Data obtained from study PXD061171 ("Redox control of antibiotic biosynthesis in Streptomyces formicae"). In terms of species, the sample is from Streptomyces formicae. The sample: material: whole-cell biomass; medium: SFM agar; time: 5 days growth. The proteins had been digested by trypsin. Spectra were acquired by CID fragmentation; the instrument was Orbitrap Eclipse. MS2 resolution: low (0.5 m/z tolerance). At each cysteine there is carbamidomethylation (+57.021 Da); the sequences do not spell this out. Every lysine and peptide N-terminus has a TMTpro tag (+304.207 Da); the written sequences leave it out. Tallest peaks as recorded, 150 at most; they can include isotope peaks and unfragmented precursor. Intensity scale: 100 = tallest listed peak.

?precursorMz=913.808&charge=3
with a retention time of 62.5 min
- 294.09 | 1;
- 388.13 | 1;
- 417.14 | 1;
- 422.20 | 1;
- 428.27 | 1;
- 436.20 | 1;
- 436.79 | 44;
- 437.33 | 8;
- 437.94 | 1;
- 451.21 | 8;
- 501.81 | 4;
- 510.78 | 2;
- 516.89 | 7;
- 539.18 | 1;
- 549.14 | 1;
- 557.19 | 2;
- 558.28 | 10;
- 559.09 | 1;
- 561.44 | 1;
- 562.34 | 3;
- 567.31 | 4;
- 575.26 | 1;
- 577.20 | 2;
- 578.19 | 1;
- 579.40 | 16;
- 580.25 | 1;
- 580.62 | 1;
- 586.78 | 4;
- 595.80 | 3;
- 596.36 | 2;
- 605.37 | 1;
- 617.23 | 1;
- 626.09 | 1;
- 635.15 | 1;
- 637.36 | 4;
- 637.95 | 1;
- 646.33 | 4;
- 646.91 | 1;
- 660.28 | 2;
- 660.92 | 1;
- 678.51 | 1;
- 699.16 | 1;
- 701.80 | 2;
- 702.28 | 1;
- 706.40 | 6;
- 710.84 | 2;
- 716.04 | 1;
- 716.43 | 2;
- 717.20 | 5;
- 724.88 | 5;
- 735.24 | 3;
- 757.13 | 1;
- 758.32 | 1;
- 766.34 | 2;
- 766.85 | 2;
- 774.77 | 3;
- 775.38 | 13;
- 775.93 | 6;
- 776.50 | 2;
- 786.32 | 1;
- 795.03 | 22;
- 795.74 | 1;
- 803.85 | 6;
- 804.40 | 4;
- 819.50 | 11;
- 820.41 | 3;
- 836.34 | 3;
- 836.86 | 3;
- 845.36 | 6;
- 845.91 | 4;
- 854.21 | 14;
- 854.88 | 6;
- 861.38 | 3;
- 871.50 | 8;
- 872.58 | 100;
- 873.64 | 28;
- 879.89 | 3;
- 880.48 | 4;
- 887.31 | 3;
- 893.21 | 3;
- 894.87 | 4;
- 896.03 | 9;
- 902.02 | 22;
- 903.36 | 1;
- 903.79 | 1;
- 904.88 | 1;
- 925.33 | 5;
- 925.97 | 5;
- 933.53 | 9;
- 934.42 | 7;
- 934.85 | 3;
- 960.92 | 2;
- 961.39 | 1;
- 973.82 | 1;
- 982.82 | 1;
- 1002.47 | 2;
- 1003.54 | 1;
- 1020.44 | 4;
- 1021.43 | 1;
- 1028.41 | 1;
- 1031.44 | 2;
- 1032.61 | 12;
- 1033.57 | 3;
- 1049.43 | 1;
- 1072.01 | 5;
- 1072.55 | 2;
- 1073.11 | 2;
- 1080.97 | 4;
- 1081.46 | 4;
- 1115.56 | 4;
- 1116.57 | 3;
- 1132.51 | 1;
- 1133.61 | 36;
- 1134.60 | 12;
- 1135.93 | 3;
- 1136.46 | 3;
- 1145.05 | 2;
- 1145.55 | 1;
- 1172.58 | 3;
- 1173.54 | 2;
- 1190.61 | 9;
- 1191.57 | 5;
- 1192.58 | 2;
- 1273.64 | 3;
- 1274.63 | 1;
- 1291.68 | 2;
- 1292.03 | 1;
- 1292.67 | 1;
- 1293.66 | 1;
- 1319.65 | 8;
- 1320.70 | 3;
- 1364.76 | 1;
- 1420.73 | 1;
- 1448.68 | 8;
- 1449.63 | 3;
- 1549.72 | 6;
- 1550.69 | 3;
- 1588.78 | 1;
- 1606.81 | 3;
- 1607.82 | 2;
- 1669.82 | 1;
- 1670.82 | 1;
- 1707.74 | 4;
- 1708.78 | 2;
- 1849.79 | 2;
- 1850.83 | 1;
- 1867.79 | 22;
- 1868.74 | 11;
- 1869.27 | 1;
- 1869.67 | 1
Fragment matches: 451.21 -> y1 | 579.40 -> y2 | 872.58 -> y5 | 436.79 -> y5(2+) | 1032.61 -> y6 | 516.89 -> y6(2+) | 1291.68 -> y9 | 646.33 -> y9(2+) | 706.40 -> b4 | 819.50 -> b5 | 933.53 -> b6 | 1020.44 -> b7 | 1319.65 -> b10 | 1448.68 -> b11 | 724.88 -> b11(2+) | 1707.74 -> b14 | 854.21 -> b14(2+) | 1867.79 -> b15 | 1031.44 -> b17(2+) | 1080.97 -> b18(2+) | 562.34 -> y2-NH3 | 1273.64 -> y9-H2O | 845.36 -> b14-H2O(2+) | 1072.01 -> b18-H2O(2+) | 558.28 -> y7-H2O(2+) or b8-H2O(2+) | 795.03 -> b13-H2O(2+) or y12-H2O(2+) | 1133.61 -> y7 or b8 | 1190.61 -> y8 or b9 | 580.25 -> y2 isotope | 820.41 -> b5 isotope | 873.64 -> y5 isotope | 1021.43 -> b7 isotope | 1033.57 -> y6 isotope | 1274.63 -> y9-H2O isotope | 1320.70 -> b10 isotope | 1449.63 -> b11 isotope | 1708.78 -> b14 isotope | 1868.74 -> b15 isotope
Top candidate: SNAEINSIGEETGTCPPVQK, probability 0.99
Molecular formula: C103[13C]14H193N27[15N]4O41S | Explained intensity: 59% | Bond coverage: 11 of 19 | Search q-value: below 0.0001 | From protein: Putative secreted protein (KY5_0636c, A0A291Q2F9) | Protein positions: 85-104 | Organism: Streptomyces formicae | Stretches of unproven order: S1-E4, I8-E10, T12-T14